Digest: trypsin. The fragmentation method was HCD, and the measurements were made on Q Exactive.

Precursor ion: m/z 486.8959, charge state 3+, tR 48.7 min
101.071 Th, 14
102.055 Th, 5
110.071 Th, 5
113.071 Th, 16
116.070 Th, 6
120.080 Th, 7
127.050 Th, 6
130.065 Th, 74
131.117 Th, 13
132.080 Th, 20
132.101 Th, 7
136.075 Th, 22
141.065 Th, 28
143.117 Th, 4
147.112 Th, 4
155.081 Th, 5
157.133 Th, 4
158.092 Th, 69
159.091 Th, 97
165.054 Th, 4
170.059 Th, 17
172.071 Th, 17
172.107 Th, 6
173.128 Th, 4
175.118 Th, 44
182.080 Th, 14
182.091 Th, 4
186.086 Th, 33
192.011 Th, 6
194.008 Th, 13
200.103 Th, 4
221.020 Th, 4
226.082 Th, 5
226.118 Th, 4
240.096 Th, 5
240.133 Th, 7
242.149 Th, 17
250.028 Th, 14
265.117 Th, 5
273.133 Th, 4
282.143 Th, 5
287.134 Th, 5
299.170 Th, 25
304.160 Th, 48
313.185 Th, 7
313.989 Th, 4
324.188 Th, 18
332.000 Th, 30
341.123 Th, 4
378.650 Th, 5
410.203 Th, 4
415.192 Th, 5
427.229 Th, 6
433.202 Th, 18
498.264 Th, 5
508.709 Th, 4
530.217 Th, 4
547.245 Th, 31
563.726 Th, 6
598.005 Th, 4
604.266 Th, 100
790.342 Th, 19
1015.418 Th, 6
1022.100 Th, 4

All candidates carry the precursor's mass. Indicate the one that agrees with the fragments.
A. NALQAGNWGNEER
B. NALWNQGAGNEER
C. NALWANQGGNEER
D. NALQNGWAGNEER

Choice A, NALQAGNWGNEER. b and y ions matched in the spectrum: 10 for A, 7 for B, 7 for C and 8 for D.

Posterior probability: 99%
Matched peaks:
y_5 604.266
immonium W 159.091
a_2 158.092
y_2 304.160
y_1 175.118
b_2 186.086
y_4 547.245
b_3 299.170
y_6 790.342
y_3 433.202
internal-LQ 242.149
internal-GN 172.071
immonium Q 101.071
internal-ALQ 313.185
b_4 427.229
internal-QA-CO 172.107
y_9-NH3 1015.418
y_3-H2O 415.192
b_3-NH3 282.143
y_4-H2O²⁺ 265.117
b_5 498.264
y_2-NH3 287.134
immonium E 102.055
b_4-NH3 410.203
y_4-NH3 530.217
internal-QA 200.103